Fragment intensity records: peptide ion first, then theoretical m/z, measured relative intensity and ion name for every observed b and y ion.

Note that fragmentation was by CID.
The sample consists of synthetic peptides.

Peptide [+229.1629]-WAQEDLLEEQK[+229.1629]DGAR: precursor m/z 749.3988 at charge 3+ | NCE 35
303.178 | 300 y3
388.235 | 10 y5^2+
416.250 | 40 b1
418.204 | 60 y4
452.264 | 40 y6^2+
487.287 | 50 b2
516.785 | 70 y7^2+
581.307 | 10 y8^2+
615.345 | 50 b3
694.391 | 330 y10^2+
775.462 | 20 y5
816.426 | 10 y12^2+
859.415 | 320 b5
880.455 | 30 y13^2+
903.521 | 20 y6
914.996 | 170 b11^2+
915.973 | 140 y14^2+
972.499 | 1000 b6
1001.020 | 40 b13^2+
1032.564 | 20 y7
1036.539 | 120 b14^2+
1085.583 | 120 b7
1161.606 | 20 y8
1214.625 | 60 b8
1343.668 | 50 b9

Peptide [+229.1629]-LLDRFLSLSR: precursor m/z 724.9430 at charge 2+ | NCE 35
262.151 | 10 y2
343.254 | 90 b1
375.235 | 20 y3
439.764 | 160 y7^2+
456.338 | 40 b2
462.267 | 50 y4
494.313 | 20 b6^2+
497.277 | 10 y8^2+
537.829 | 40 b7^2+
553.819 | 30 y9^2+
571.365 | 1000 b3
575.351 | 40 y5
594.371 | 50 b8^2+
637.887 | 220 b9^2+
878.521 | 480 y7
987.619 | 50 b6
993.548 | 20 y8
1074.651 | 20 b7
1106.632 | 20 y9
1187.735 | 30 b8
1274.767 | 180 b9

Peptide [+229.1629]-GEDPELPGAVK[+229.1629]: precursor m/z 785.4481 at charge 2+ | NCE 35
287.192 | 20 b1
376.276 | 90 y1
416.234 | 90 b2
475.344 | 40 y2
531.261 | 1000 b3
546.381 | 20 y3
603.403 | 20 y4
700.456 | 350 y5
757.357 | 120 b5
813.540 | 90 y6
870.441 | 160 b6
1024.515 | 10 b8
1039.635 | 850 y8
1095.552 | 20 b9
1154.662 | 30 y9
1194.620 | 40 b10

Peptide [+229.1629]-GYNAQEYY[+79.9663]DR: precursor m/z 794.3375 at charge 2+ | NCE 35
287.192 | 70 b1
290.146 | 20 y2
450.255 | 190 b2
477.174 | 10 y6^2+
533.176 | 120 y3
564.298 | 340 b3
635.335 | 310 b4
696.239 | 710 y4
763.394 | 460 b5
825.281 | 20 y5
892.436 | 1000 b6
953.340 | 20 y6
1024.377 | 300 y7
1055.500 | 410 b7
1138.420 | 200 y8
1298.529 | 130 b8
1301.483 | 80 y9
1413.556 | 820 b9

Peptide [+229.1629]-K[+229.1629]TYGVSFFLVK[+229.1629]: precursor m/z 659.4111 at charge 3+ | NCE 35
294.718 | 30 y3^2+
344.742 | 60 b2^2+
376.276 | 590 y1
426.273 | 110 b3^2+
441.786 | 10 y5^2+
454.784 | 260 b4^2+
475.344 | 710 y2
485.302 | 10 y6^2+
504.318 | 480 b5^2+
534.836 | 30 y7^2+
547.834 | 520 b6^2+
563.347 | 20 y8^2+
587.428 | 110 b1
588.428 | 610 y3
621.368 | 870 b7^2+
644.879 | 320 y9^2+
688.476 | 30 b2
694.903 | 650 b8^2+
695.403 | 680 y10^2+
735.497 | 470 y4
751.445 | 1000 b9^2+
800.979 | 350 b10^2+
851.539 | 30 b3
882.565 | 190 y5
908.561 | 110 b4
969.597 | 210 y6
1007.629 | 60 b5
1068.666 | 20 y7
1094.661 | 30 b6
1125.687 | 50 y8
1241.729 | 40 b7
1388.798 | 20 b8
1389.798 | 20 y10
1600.950 | 10 b10

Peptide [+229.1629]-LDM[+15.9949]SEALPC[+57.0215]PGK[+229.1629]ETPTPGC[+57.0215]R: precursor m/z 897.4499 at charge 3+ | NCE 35
458.281 | 375 b2
489.224 | 125 y4
687.324 | 250 y6
714.877 | 250 y11^2+
788.372 | 375 y7
821.391 | 250 b5
843.419 | 1000 y13^2+
887.468 | 250 b12^2+
935.479 | 375 y15^2+
951.989 | 375 b13^2+
1002.513 | 125 b14^2+
1005.512 | 375 b7
1117.034 | 375 y18^2+
1258.615 | 125 b19^2+
1685.830 | 125 y13

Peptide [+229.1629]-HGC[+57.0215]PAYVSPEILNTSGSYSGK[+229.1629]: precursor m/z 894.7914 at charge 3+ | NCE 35
376.276 | 600 y1
433.297 | 333 y2
458.221 | 200 b6^2+
507.755 | 67 b7^2+
508.267 | 67 y8^2+
520.329 | 667 y3
551.271 | 200 b8^2+
565.288 | 67 y9^2+
584.281 | 267 b3
621.830 | 133 y10^2+
664.319 | 533 b10^2+
681.334 | 133 b4
683.393 | 867 y4
720.861 | 667 b11^2+
742.893 | 133 y12^2+
752.371 | 467 b5
770.425 | 400 y5
777.403 | 800 b12^2+
791.420 | 533 y13^2+
827.446 | 1000 y6
834.936 | 1000 y14^2+
884.948 | 400 b14^2+
914.478 | 733 y7
915.434 | 467 b6
928.464 | 267 b15^2+
956.975 | 267 b16^2+
966.002 | 67 y16^2+
1000.491 | 533 b17^2+
1001.520 | 267 y17^2+
1014.503 | 733 b7
1015.526 | 733 y8
1050.047 | 133 y18^2+
1082.023 | 533 b18^2+
1101.535 | 667 b8
1125.539 | 733 b19^2+
1129.569 | 533 y9
1154.049 | 200 b20^2+
1242.653 | 267 y10
1327.630 | 133 b10
1440.714 | 133 b11
1553.798 | 67 b12

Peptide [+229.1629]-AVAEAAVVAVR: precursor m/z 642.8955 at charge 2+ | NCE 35
272.184 | 20 y5^2+
274.187 | 200 y2
301.207 | 980 b1
343.221 | 30 y7^2+
345.224 | 190 y3
400.276 | 680 b2
407.743 | 50 y8^2+
443.261 | 50 y9^2+
444.293 | 190 y4
471.313 | 960 b3
543.361 | 280 y5
600.355 | 1000 b4
614.398 | 270 y6
671.393 | 400 b5
685.436 | 560 y7
742.430 | 800 b6
814.478 | 360 y8
841.498 | 670 b7
885.515 | 680 y9
940.567 | 280 b8
984.584 | 420 y10
1011.604 | 110 b9
1110.672 | 120 b10

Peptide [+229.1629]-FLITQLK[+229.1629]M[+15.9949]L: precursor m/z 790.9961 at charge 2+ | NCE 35
377.239 | 286 b1
490.323 | 286 b2
603.407 | 428 b3
636.395 | 143 y3
651.931 | 1000 b7^2+
725.449 | 428 b8^2+
749.479 | 143 y4
832.513 | 143 b5
945.597 | 143 b6
978.586 | 286 y6
1091.670 | 143 y7
1204.754 | 143 y8

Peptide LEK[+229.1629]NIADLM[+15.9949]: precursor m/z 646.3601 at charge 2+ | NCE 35
279.137 | 238 y2
357.721 | 16 b4^2+
394.164 | 159 y3
414.263 | 32 b5^2+
449.782 | 32 b6^2+
465.201 | 175 y4
507.295 | 222 b7^2+
525.297 | 63 y7^2+
563.837 | 1000 b8^2+
578.285 | 63 y5
589.818 | 32 y8^2+
600.392 | 143 b3
692.328 | 63 y6
714.435 | 111 b4
827.519 | 317 b5
898.556 | 508 b6
1013.583 | 492 b7
1049.586 | 32 y7
1126.667 | 333 b8

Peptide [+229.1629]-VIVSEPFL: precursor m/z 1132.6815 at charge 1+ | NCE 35
329.239 | 90 b1
376.223 | 30 y3
442.323 | 200 b2
541.391 | 310 b3
628.423 | 260 b4
757.466 | 1000 b5
804.450 | 40 y7
854.518 | 50 b6
1001.587 | 310 b7